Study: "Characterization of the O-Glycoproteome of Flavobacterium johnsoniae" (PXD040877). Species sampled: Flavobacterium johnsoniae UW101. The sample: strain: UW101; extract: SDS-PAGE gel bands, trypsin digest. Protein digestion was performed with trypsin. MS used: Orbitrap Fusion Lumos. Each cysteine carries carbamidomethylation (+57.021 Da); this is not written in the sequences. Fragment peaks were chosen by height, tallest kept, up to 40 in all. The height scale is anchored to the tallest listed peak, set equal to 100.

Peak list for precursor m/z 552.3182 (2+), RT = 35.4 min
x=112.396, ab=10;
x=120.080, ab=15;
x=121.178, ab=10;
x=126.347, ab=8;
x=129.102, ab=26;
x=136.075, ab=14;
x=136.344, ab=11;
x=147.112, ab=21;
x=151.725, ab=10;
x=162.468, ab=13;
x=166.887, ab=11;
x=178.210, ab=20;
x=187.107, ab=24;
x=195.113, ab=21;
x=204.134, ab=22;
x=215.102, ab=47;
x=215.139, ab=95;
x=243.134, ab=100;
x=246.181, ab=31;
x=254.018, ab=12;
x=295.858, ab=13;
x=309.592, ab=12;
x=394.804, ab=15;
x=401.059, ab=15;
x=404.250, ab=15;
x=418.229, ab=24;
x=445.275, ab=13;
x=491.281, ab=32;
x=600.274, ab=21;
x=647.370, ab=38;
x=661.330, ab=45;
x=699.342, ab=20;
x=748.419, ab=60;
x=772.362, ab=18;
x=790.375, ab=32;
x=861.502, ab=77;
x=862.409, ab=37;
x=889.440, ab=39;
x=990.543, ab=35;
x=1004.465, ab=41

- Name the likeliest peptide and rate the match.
  IEITGVSTVGK - very high, 99%

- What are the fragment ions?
  147.112 y1, 204.134 y2, 404.250 y4, 491.281 y5, 647.370 y7, 748.419 y8, 861.502 y9, 990.543 y10, 243.134 b2, 129.102 y1-18, 187.107 y2-17, 215.139 a2

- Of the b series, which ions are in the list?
  b2.

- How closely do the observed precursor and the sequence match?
  Expected m/z 552.3190; deviation -1.4 ppm.

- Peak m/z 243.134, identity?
  Identity of m/z 243.134: b2 - the first 2 residues (IE), charge 1+.

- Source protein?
  Lipid/polyisoprenoid-binding YceI-like domain-containing protein (Fjoh_1778, A5FJ15), residues 39 to 49.